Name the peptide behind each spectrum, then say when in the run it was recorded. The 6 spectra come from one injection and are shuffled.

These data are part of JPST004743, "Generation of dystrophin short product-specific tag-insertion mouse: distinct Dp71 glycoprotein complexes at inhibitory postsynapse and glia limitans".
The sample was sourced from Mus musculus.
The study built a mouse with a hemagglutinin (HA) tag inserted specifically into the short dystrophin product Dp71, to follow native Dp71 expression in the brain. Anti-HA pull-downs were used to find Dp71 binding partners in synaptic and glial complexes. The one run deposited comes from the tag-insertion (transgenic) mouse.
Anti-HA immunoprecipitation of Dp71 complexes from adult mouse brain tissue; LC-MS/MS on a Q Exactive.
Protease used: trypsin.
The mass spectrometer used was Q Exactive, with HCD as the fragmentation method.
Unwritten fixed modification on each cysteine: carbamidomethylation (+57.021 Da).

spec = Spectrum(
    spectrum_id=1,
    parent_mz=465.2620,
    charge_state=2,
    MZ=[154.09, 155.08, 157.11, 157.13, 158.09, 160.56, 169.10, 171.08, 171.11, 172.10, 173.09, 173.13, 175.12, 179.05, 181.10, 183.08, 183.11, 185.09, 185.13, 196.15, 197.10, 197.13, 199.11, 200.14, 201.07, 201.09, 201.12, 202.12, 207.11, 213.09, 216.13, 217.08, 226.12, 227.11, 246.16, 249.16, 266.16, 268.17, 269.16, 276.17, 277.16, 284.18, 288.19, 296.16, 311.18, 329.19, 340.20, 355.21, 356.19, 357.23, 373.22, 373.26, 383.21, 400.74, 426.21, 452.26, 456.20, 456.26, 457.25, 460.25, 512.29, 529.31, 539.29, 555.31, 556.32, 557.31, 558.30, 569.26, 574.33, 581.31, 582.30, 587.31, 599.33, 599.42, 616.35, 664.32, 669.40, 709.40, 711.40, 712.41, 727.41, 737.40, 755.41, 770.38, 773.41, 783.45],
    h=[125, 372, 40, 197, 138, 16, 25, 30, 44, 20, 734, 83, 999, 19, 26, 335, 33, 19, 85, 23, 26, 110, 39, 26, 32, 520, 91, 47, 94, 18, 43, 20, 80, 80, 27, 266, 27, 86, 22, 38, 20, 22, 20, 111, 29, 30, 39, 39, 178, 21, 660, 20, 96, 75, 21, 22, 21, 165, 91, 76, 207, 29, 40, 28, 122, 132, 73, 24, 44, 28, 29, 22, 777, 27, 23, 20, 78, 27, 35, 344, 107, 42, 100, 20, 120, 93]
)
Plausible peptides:
#1 EALSRPTR (prob. 99%)
Annotated peaks:
- 157.11: y1-H2O
- 157.13: AL-CO internal
- 158.09: y1-NH3
- 171.11: PT-CO internal
- 173.09: a2
- 173.13: LS-CO internal
- 175.12: y1
- 181.10: PT-H2O internal
- 183.08: b2-H2O
- 183.11: LS-H2O internal
- 185.13: AL internal
- 199.11: PT internal
- 201.09: b2
- 201.12: LS internal
- 276.17: y2
- 296.16: b3-H2O
- 355.21: y3-H2O
- 356.19: y3-NH3
- 357.23: LSR internal
- 373.22: y3
- 400.74: y7 2+
- 456.26: p-H2O 2+
- 512.29: y4-NH3
- 529.31: a5
- 539.29: b5-H2O
- 557.31: b5
- 599.33: y5-NH3
- 712.41: y6-NH3
- 727.41: a7
- 737.40: b7-H2O
- 755.41: b7
- 783.45: y7-NH3
Elution time: 20.1 minutes

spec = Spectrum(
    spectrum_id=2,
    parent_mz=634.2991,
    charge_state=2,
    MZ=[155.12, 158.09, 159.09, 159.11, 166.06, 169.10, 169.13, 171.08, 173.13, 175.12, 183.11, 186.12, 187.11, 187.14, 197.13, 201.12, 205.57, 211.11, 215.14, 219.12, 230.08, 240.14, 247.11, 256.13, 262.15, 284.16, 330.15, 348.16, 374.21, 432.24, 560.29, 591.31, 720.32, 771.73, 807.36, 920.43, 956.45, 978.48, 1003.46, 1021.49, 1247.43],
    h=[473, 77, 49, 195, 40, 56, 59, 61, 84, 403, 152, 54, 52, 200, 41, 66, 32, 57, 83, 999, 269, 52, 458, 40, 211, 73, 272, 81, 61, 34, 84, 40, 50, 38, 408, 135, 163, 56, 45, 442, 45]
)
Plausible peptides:
#1 M(+15.99)VTISCWAGAR (prob. 99%)
Annotated peaks:
- 158.09: y1-NH3
- 159.09: Imm-W
- 173.13: VT-CO internal
- 175.12: y1
- 183.11: b2-CH4SO
- 187.14: TI-CO internal
- 197.13: TI-H2O internal
- 201.12: VT internal
- 215.14: TI internal
- 219.12: a2
- 247.11: b2
- 284.16: b3-CH4SO
- 330.15: b3-H2O
- 348.16: b3
- 374.21: y4
- 560.29: y5
- 720.32: y6
- 807.36: y7
- 920.43: y8
- 1021.49: y9
Elution time: 96.3 minutes

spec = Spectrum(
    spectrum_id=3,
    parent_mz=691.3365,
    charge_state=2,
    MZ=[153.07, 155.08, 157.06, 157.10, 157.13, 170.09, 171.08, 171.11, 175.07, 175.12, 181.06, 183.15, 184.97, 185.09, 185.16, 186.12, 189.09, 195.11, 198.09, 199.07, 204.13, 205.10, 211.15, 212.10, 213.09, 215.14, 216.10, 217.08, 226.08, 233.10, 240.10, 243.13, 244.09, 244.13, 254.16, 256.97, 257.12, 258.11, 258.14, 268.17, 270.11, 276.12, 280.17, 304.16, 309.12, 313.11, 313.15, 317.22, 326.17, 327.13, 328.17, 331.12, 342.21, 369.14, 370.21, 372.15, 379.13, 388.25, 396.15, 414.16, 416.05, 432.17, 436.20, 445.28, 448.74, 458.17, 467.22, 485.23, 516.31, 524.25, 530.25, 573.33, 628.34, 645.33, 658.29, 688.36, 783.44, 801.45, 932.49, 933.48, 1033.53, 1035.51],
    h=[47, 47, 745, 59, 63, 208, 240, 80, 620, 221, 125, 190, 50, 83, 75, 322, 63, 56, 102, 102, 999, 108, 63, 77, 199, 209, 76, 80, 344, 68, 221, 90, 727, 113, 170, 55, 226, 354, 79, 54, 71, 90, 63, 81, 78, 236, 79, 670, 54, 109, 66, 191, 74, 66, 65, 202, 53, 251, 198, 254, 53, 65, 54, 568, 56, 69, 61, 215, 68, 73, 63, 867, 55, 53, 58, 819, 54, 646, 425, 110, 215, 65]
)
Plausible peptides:
#1 SSSSTMLDGAGALGK (prob. 99%)
Annotated peaks:
- 157.06: b2-H2O
- 171.08: ST-H2O internal
- 171.11: LG internal
- 175.07: b2
- 186.12: y2-H2O
- 189.09: ST internal
- 204.13: y2
- 205.10: TM-CO internal
- 233.10: TM internal
- 244.09: b3-H2O
- 257.12: GAGA internal
- 258.11: SST-H2O internal
- 276.12: SST internal
- 317.22: y3
- 331.12: b4-H2O
- 388.25: y4
- 432.17: b5-H2O
- 445.28: y5
- 516.31: y6
- 573.33: y7
- 688.36: y8
- 783.44: y9-H2O
- 801.45: y9
- 932.49: y10
- 1033.53: y11
Elution time: 88.8 minutes

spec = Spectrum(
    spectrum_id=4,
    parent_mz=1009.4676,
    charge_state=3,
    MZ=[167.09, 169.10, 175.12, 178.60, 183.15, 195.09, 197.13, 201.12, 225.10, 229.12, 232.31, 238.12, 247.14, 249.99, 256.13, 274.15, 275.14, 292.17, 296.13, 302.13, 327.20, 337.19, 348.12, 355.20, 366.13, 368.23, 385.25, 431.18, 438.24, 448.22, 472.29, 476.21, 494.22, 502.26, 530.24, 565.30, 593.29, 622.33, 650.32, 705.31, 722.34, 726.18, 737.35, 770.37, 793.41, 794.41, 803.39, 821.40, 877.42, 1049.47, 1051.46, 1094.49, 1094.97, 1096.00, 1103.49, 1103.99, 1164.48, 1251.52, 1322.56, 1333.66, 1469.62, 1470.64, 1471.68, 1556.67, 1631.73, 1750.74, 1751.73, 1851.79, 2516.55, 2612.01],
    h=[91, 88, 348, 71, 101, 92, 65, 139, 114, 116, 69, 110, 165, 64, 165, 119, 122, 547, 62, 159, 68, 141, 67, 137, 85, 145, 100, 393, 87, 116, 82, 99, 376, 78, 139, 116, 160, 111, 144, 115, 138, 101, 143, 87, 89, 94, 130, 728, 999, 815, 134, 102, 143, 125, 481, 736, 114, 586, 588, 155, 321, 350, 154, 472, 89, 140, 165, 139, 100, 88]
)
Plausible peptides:
#1 KYSDVEVPASVTGHSFASDGDSGTCSPLR (prob. 98%)
Annotated peaks:
- 167.09: GH-CO internal
- 169.10: PA internal
- 175.12: y1
- 195.09: GH internal
- 197.13: VP internal
- 201.12: VT internal
- 225.10: HS internal
- 229.12: VE internal
- 238.12: PAS-H2O internal
- 256.13: PAS internal
- 274.15: b2-H2O
- 275.14: b2-NH3
- 292.17: b2
- 296.13: TGH internal
- 302.13: SDV internal
- 348.12: YSD-H2O internal
- 355.20: VPAS internal
- 366.13: YSD internal
- 368.23: y3-NH3
- 385.25: y3
- 431.18: SDVE internal
- 472.29: y4
- 476.21: b4-H2O
- 494.22: b4
- 530.24: b10-NH3 2+
- 565.30: a5
- 593.29: b5
- 705.31: b6-NH3
- 722.34: b6
- 770.37: b15-H2O 2+
- 793.41: a7
- 803.39: b7-H2O
- 821.40: b7
- 877.42: y8
- 1049.47: y10
- 1094.49: y22-H2O 2+
- 1094.97: y22-NH3 2+
- 1103.49: y22 2+
- 1103.99: y22 2+ isotope
- 1164.48: y11
- 1251.52: y12
- 1322.56: y13
- 1333.66: b13
- 1469.62: y14
- 1556.67: y15
- 1750.74: y17
- 1751.73: y17 isotope
- 1851.79: y18
Elution time: 117.7 minutes

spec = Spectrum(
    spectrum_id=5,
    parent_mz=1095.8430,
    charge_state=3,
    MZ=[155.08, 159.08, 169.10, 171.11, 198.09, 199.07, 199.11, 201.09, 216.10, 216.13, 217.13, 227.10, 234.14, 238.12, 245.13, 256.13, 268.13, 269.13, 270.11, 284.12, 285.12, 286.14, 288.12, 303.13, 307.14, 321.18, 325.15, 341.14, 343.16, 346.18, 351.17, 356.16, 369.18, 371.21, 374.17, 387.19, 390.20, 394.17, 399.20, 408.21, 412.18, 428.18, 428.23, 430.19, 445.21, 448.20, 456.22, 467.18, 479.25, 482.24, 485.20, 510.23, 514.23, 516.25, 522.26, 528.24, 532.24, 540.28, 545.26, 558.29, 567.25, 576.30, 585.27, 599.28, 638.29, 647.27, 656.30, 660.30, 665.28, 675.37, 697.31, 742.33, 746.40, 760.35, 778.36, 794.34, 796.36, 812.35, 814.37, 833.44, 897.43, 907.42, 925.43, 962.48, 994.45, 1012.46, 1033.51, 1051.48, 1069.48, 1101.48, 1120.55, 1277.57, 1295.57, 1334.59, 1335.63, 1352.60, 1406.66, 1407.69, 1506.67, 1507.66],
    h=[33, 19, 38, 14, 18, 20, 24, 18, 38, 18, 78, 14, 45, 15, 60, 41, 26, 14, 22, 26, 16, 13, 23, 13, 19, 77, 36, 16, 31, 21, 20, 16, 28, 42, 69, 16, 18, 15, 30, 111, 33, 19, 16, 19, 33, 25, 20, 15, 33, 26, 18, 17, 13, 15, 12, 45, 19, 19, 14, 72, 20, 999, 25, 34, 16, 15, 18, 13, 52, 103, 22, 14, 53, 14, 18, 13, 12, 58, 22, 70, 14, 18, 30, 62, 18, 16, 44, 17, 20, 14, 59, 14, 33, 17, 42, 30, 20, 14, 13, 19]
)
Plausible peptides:
#1 FPTSTYDLSGPEGPGPFEASQSAESAVPASSSK (prob. 99%)
Annotated peaks:
- 155.08: GP internal
- 159.08: AS internal
- 169.10: PA internal
- 171.11: AV internal
- 198.09: SQ-H2O internal
- 199.11: PT internal
- 201.09: EA internal
- 216.10: SQ internal
- 216.13: y2-H2O
- 217.13: a2
- 227.10: PE internal
- 234.14: y2
- 238.12: PAS-H2O internal
- 245.13: b2
- 256.13: PAS internal
- 268.13: PTS-H2O internal
- 270.11: EAS-H2O internal
- 284.12: GPE internal
- 285.12: SQS-H2O internal
- 286.14: PTS internal
- 288.12: EAS internal
- 303.13: SQS internal
- 321.18: y3
- 341.14: GPEG internal
- 343.16: PASS internal
- 346.18: b3
- 374.17: PFE internal
- 387.19: PTST internal
- 390.20: y4-H2O
- 399.20: PGPF internal
- 408.21: y4
- 430.19: PASSS internal
- 445.21: PFEA internal
- 479.25: y5
- 516.25: b5-H2O
- 528.24: PGPFE internal
- 532.24: PFEAS internal
- 558.29: y6-H2O
- 576.30: y6
- 599.28: PGPFEA internal
- 660.30: PFEASQ internal
- 665.28: PTSTYD internal
- 675.37: y7
- 697.31: b6
- 746.40: y8
- 794.34: b7-H2O
- 812.35: b7
- 833.44: y9
- 897.43: a8
- 907.42: b8-H2O
- 925.43: b8
- 962.48: y10
- 994.45: b9-H2O
- 1012.46: b9
- 1033.51: y11
- 1051.48: b10-H2O
- 1069.48: b10
- 1120.55: y12
- 1277.57: b12-H2O
- 1295.57: b12
- 1334.59: b13-H2O
- 1335.63: y14
- 1352.60: b13
- 1406.66: y15
- 1506.67: b15
- 1507.66: b15 isotope
Elution time: 153.5 minutes

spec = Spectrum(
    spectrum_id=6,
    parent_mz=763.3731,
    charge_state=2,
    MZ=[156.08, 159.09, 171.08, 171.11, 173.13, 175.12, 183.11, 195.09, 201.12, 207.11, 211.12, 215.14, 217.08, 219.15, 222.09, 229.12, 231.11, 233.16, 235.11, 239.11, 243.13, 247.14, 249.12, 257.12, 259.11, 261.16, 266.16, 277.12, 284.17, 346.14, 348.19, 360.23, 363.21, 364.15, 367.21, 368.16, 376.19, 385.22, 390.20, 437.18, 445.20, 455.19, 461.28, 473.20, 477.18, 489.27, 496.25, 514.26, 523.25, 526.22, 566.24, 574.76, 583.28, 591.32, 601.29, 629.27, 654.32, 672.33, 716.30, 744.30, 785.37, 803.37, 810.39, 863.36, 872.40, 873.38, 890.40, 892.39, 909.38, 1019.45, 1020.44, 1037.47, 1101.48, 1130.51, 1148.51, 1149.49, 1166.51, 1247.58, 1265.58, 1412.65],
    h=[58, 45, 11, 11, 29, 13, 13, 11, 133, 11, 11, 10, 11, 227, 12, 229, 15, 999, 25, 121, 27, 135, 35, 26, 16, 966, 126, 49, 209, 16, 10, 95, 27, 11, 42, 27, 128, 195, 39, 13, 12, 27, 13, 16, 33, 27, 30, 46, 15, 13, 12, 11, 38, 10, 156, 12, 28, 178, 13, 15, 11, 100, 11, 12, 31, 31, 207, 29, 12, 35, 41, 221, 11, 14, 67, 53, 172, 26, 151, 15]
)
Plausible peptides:
#1 IFVEFSMASETHK (prob. 99%)
Annotated peaks:
- 201.12: VE-CO internal
- 207.11: FS-CO internal
- 211.12: TH-CO internal
- 217.08: SE internal
- 219.15: FV-CO internal
- 229.12: VE internal
- 233.16: a2
- 235.11: FS internal
- 239.11: TH internal
- 247.14: FV internal
- 249.12: EF-CO internal
- 259.11: EF-H2O internal
- 261.16: b2
- 266.16: y2-H2O
- 277.12: EF internal
- 284.17: y2
- 346.14: EFS-H2O internal
- 360.23: b3
- 364.15: EFS internal
- 367.21: y3-H2O
- 368.16: ETH internal
- 376.19: FVE internal
- 385.22: y3
- 437.18: FSMA internal
- 455.19: SETH internal
- 461.28: a4
- 489.27: b4
- 496.25: y4-H2O
- 514.26: y4
- 523.25: FVEF internal
- 574.76: y10-H2O 2+
- 583.28: y5-H2O
- 601.29: y5
- 654.32: y6-H2O
- 672.33: y6
- 785.37: y7-H2O
- 803.37: y7
- 872.40: y8-H2O
- 873.38: y8-NH3
- 890.40: y8
- 1019.45: y9-H2O
- 1020.44: y9-NH3
- 1037.47: y9
- 1148.51: y10-H2O
- 1149.49: y10-NH3
- 1166.51: y10
- 1247.58: y11-H2O
- 1265.58: y11
- 1412.65: y12
Elution time: 113.4 minutes